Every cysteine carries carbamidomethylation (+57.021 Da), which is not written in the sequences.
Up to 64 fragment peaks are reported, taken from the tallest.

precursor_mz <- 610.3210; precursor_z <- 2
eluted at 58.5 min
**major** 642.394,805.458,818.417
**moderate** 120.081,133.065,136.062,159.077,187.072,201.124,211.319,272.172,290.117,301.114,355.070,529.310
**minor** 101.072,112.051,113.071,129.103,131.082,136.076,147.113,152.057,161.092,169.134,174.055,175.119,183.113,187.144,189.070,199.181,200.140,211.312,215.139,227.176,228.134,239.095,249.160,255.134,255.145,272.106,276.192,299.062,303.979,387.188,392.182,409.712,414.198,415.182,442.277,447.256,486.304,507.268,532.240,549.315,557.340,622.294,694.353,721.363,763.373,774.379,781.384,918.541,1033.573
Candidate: DAN[+0.9840]LYISGLPR [90%]; or DANLYISGLPR with an M+1 precursor [5%]
Modifications: deamidation on N3
Theoretical neutral mass: 1218.6245 Da
Mass error: +2.5 ppm
Matched intensity: 46%
Cleavages seen: 8 of 10
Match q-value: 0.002
Source protein: ELAV-like protein 1 (Elavl1, P70372)
Protein's organism: Mus musculus
Stretches of unproven order: D1-A2, G8-L9
What each peak is, assuming the first: y1 (175.119) | y2 (272.172) | y4 (442.277) | y5 (529.310) | y6 (642.394) | y7 (805.458) | y8 (918.541) | y9 (1033.573) | b2 (187.072) | b4 (415.182) | y2-NH3 (255.145) | a2 (159.077) | a4 (387.188) | internal-IS-H2O (183.113) | internal-IS (201.124) | internal-N[+0.9840]LY (392.182) | Imm-Y (136.076)

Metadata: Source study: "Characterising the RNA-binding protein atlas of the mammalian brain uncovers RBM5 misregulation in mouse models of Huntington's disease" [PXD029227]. Sample: Mus musculus. Recorded for this sample: material: brain hemisphere dissociated cells; genotype: wild type (R6/2 littermate); treatment: UV cross-linked (254 nm); extract: oligo(dT) pull-down of RNA-bound peptides; method: Q Exactive HF, C18 nanoLC, DDA. Proteins were cut into peptides with trypsin. Fragmentation type: HCD.